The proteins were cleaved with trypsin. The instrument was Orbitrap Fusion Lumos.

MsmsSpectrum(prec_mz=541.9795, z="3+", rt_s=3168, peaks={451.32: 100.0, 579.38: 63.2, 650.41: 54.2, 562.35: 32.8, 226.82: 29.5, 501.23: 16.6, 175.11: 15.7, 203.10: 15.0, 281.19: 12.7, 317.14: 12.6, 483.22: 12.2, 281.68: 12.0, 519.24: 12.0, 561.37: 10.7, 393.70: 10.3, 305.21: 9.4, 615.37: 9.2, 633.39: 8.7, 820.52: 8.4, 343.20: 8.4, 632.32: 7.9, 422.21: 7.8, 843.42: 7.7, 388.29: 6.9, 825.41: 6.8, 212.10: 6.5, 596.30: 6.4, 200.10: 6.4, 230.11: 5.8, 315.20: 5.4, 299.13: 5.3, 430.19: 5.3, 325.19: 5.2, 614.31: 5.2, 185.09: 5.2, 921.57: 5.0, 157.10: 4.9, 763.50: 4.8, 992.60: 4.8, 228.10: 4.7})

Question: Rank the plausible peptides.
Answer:
1. TTSSAAIATGLAQK[TMTpro] 0.99

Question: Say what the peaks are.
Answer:
- 451.32: y1
- 579.38: y2
- 650.41: y3
- 763.50: y4
- 820.52: y5
- 921.57: y6
- 992.60: y7
- 203.10: b2
- 519.24: b6
- 632.32: b7
- 561.37: y2-H2O
- 562.35: y2-NH3
- 281.68: y2-NH3²⁺
- 633.39: y3-NH3
- 615.37: y10-H2O²⁺
- 185.09: b2-H2O
- 430.19: b5-H2O
- 501.23: b6-H2O
- 614.31: b7-H2O
- 843.42: b10-H2O
- 175.11: a2
- 200.10: int AQ
- 212.10: int SAA-H2O
- 230.11: int SAA
- 317.14: int SSAA
- 343.20: int SAAI
- 305.21: whole tag

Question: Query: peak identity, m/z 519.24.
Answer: m/z 519.24 represents b6, namely the first 6 residues (TTSSAA), charge 1+.

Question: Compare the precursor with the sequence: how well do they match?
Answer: The calculated m/z is 541.9794, so the error is +0.2 ppm.